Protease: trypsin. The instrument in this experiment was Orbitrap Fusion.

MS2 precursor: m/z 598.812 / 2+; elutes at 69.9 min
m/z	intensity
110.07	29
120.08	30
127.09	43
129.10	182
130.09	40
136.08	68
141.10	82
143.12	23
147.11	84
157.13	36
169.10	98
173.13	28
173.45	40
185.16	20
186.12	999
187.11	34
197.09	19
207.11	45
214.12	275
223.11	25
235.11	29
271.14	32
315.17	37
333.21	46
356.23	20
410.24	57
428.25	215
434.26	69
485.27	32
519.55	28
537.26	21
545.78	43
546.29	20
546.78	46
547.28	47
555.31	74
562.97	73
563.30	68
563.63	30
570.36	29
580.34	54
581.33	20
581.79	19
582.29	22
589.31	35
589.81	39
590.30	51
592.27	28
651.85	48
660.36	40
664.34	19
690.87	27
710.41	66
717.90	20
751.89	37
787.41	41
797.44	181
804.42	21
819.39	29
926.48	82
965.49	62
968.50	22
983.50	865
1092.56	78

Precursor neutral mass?
The calculation (m/z − 1.00728) × 2 returns 1195.609 Da.

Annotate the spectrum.
| m/z | ion |
|---|---|
| 147.11 | y1 |
| 333.21 | y3 |
| 434.26 | y4 |
| 710.41 | y6 |
| 797.44 | y7 |
| 926.48 | y8 |
| 983.50 | y9 |
| 214.12 | b2 |
| 271.14 | b3 |
| 129.10 | y1-H2O |
| 130.09 | y1-NH3 |
| 965.49 | y9-H2O |
| 197.09 | b2-NH3 |
| 582.29 | b6-H2O |
| 186.12 | a2 |
| 589.81 | prec-H2O(2+) |
| 169.10 | int. SV-H2O |
| 187.11 | int. SV |
| 136.08 | immonium Y |

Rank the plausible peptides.
  NVGESIYTSVK: 99%

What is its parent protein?
Basic membrane protein A (ABID13_002072, A0ABV2FWN8, Enterocloster citroniae), residues 312 to 322 (other genes whose proteins hold it: 2).

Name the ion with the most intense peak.
mz=186.12; ion=a2; description=the first 2 residues (NV), charge 1+, minus CO

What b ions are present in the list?
b2 and b3.

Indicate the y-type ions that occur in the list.
y1, y3, y4, y6, y7, y8 and y9.